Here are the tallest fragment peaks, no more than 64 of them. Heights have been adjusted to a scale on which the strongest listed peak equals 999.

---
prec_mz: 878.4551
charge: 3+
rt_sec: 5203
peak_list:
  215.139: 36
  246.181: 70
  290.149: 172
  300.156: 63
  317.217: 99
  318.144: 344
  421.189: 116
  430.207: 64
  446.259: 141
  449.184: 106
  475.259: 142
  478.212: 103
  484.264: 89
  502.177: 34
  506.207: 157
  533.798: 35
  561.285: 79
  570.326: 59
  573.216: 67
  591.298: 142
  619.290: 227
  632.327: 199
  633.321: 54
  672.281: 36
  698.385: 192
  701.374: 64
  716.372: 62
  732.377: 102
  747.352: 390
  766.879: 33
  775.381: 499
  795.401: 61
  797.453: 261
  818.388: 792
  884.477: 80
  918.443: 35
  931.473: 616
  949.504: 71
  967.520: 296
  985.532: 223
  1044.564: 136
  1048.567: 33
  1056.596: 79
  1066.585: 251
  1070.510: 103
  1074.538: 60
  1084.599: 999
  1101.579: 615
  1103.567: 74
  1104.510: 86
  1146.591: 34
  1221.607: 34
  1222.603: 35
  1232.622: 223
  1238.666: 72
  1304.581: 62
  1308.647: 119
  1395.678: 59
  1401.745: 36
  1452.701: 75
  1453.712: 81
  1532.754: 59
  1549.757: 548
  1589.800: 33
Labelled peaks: 246.181 = y2, 317.217 = y3, 446.259 = y4, 561.285 = y5, 632.327 = y6, 747.352 = y7, 818.388 = y8, 931.473 = y9, 1044.564 = y10, 1101.579 = y11, 1232.622 = y12, 1395.678 = y13, 1452.701 = y14, 1549.757 = y15, 775.381 = y15 2+, 570.326 = b5, 698.385 = b7, 797.453 = b8, 884.477 = b9, 985.532 = b10, 1084.599 = b11, 1238.666 = b13, 1401.745 = b14, 701.374 = b14 2+, 1532.754 = b15, 1589.800 = b16, 795.401 = b16 2+, 967.520 = b10-H2O, 484.264 = b10-H2O 2+, 1066.585 = b11-H2O, 533.798 = b11-H2O 2+, 300.156 = internal-IAD, 318.144 = internal-PGY, 449.184 = internal-PGYM, 506.207 = internal-PGYMG, 619.290 = internal-PGYMGL, 1453.712 = y14 13C
Possible sequences:
  KLAQEAGVSTVPGYMGLIADADEAVK (prob. 0.99)
Modified residues: none
Molecular formula: C115H189N29O39S
Theoretical neutral mass: 2632.3418 Da
Matched intensity: 81%
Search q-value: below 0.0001
Stretches of unproven order: K1-E5, A6-G7, V25-K26

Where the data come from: Sample origin: Paracoccus denitrificans SD1. Sample details: material: cells. The peptides result from digestion with trypsin. Fragmentation: HCD; instrument: Orbitrap Exploris 480.